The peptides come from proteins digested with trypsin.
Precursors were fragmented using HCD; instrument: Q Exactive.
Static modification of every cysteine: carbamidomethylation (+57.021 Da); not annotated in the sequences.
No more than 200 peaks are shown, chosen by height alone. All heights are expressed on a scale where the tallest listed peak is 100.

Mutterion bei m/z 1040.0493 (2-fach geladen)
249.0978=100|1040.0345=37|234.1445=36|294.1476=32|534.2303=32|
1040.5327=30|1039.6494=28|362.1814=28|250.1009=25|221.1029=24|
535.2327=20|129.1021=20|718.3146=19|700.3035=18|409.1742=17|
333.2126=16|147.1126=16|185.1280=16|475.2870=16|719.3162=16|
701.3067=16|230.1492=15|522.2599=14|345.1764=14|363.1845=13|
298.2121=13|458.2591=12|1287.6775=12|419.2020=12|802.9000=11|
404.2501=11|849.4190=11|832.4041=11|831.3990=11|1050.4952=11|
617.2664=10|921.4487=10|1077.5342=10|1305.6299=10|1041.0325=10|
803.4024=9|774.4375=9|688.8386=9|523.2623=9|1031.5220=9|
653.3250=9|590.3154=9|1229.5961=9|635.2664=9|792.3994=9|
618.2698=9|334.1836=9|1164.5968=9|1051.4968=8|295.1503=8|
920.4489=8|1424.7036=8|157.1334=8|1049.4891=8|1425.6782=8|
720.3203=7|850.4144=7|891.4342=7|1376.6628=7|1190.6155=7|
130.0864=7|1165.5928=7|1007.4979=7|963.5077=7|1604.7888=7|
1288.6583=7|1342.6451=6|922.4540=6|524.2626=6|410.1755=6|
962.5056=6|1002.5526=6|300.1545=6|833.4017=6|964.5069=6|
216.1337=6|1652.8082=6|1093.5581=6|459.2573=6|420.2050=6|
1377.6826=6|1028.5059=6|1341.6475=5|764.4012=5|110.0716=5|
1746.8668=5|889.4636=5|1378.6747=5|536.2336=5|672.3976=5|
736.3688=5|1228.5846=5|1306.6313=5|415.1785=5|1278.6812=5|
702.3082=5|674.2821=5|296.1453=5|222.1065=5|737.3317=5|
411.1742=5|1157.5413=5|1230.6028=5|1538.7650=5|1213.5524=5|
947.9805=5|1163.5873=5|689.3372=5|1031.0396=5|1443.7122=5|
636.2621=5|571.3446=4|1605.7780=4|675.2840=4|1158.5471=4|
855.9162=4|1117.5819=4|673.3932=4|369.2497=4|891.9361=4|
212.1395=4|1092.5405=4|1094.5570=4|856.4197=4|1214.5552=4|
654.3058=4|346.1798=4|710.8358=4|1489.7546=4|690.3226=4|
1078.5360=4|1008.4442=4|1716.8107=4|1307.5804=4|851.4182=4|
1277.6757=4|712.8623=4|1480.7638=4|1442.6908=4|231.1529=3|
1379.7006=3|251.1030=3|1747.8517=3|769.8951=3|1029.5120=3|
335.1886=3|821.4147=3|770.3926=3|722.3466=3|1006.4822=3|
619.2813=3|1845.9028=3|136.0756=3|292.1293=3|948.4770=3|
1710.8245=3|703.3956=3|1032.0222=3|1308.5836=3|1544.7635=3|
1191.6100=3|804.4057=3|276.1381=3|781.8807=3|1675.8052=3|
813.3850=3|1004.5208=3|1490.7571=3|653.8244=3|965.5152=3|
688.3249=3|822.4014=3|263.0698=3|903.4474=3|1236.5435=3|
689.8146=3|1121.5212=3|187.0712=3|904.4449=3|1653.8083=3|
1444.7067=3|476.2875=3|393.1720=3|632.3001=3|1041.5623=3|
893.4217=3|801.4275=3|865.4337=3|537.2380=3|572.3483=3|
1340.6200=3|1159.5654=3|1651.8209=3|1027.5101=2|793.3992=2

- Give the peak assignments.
  110.07 is H immonium, 129.10 is y1-H2O, 130.09 is y1-NH3, 147.11 is y1, 157.13 is a2, 185.13 is b2, 216.13 is y2-H2O, 234.14 is y2, 298.21 is b3, 300.15 is int IDA, 333.21 is y3, 369.25 is b4, 404.25 is y4, 415.18 is int DIDA, 458.26 is y5-NH3, 475.29 is y5, 476.29 is y5 isotope, 590.32 is y6, 653.33 is b13++, 653.82 is b13++ isotope, 688.84 is b14++, 689.34 is b14++ isotope, 703.40 is y7, 764.40 is a8, 769.90 is y15++, 770.39 is y15++ isotope, 774.44 is y8, 792.40 is b8, 793.40 is b8 isotope, 802.90 is b16++, 803.40 is b16++ isotope, 849.42 is b9, 855.92 is y17++, 856.42 is y17++ isotope, 889.46 is y9, 891.43 is y18++, 891.94 is y18++ isotope, 947.98 is y19++, 948.48 is y19++ isotope, 962.51 is b10, 963.51 is b10 isotope, 964.51 is b10 2nd isotope, 965.52 is b10 3rd isotope, 1002.55 is y10, 1004.52 is y20++, 1031.04 is precursor-H2O++, 1031.52 is precursor-NH3++, 1032.02 is precursor-NH3++ isotope, 1040.03 is precursor++, 1040.53 is precursor++ isotope, 1041.03 is precursor++ 2nd isotope, 1077.53 is b11, 1078.54 is b11 isotope, 1117.58 is y11, 1190.62 is b12, 1191.61 is b12 isotope, 1287.68 is y13, 1305.63 is b13, 1306.63 is b13 isotope, 1489.75 is b15, 1490.76 is b15 isotope, 1538.77 is y15, 1604.79 is b16, 1710.82 is y17, 1746.87 is b18

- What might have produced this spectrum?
  ALLAGDNHGLDIDALDAAVSK (good, 90%)

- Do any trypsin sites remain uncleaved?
  Missed cleavages: none.

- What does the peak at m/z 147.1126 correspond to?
  m/z 147.1126 is identified as y1, representing the last residue (K), charge 1+.